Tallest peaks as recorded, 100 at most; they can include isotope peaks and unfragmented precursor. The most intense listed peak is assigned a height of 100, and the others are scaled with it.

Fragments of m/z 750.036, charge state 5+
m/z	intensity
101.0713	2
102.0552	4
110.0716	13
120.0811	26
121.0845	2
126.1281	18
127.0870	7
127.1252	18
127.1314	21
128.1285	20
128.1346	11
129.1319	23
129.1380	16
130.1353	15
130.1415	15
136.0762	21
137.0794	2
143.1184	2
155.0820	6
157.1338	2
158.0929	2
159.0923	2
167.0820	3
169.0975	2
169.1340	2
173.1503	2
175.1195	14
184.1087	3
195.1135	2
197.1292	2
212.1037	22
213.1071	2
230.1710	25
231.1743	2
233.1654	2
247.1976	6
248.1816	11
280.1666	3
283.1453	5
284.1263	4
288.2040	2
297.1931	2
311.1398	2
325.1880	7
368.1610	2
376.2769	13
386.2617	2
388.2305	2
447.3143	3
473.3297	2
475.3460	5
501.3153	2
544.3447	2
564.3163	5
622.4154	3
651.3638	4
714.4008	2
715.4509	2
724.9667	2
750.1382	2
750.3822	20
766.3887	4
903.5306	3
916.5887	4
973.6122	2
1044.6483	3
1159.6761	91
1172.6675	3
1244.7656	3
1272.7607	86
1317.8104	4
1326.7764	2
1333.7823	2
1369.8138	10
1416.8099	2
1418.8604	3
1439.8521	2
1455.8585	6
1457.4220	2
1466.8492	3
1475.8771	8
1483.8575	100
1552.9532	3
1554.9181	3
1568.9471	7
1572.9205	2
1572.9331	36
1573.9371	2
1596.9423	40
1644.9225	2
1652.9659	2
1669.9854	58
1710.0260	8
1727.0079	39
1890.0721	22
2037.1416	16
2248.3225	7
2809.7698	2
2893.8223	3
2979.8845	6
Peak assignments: 175.1195 is y1 | 388.2305 is y4 | 501.3153 is y5 | 715.4509 is y7 | 903.5306 is y9 | 1317.8104 is y11 | 1418.8604 is y12 | 1475.8771 is y13 | 1572.9331 is y14 | 1669.9854 is y15 | 1727.0079 is y16 | 1890.0721 is y17 | 2037.1416 is y18 | 916.5887 is b4 | 973.6122 is b5 | 1044.6483 is b6 | 1159.6761 is b7 | 1272.7607 is b8 | 1369.8138 is b9 | 1483.8575 is b10 | 1596.9423 is b11 | 1710.0260 is b12 | 158.0929 is y1-NH3 | 1554.9181 is y14-H2O | 1652.9659 is y15-NH3 | 1244.7656 is a8 | 1455.8585 is a10 | 1568.9471 is a11 | 127.0870 is internal GP-CO | 155.0820 is internal GP | 184.1087 is internal PN-CO | 195.1135 is internal PP | 212.1037 is internal PN | 283.1453 is internal FY-CO | 311.1398 is internal FY | 325.1880 is internal LPN | 368.1610 is internal FYG | 102.0552 is Imm-E | 120.0811 is Imm-F | 136.0762 is Imm-Y | 230.1710 is intact tag | 126.1281 is tag reporter | 127.1252 is tag reporter | 127.1314 is tag reporter | 128.1285 is tag reporter | 128.1346 is tag reporter | 129.1319 is tag reporter | 129.1380 is tag reporter | 130.1353 is tag reporter | 130.1415 is tag reporter | 121.0845 is Imm-F isotope | 137.0794 is Imm-Y isotope | 213.1071 is internal PN isotope | 231.1743 is intact tag isotope | 1573.9371 is y14 isotope
Top candidate: [+229.1629]-K[+229.1629]SLEGADLPNLLFYGPPGTGK[+229.1629]TSTILAAAR
Estimated confidence: 99%
Monoisotopic mass: 3745.1387 Da
Intensity explained: 84%
From protein: Replication factor C subunit 4 (RFC4, P35249)
Organism: Homo sapiens
Precursor neutral mass: 3745.144 Da

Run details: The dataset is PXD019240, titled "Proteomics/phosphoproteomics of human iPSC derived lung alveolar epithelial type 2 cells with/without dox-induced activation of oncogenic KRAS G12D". The origin of the sample is Homo sapiens. Proteins were subjected to digestion with trypsin. Acquisition instrument: Q Exactive HF-X. Fragment m/z values are singly charged equivalents where a charge could be assigned, and as recorded otherwise.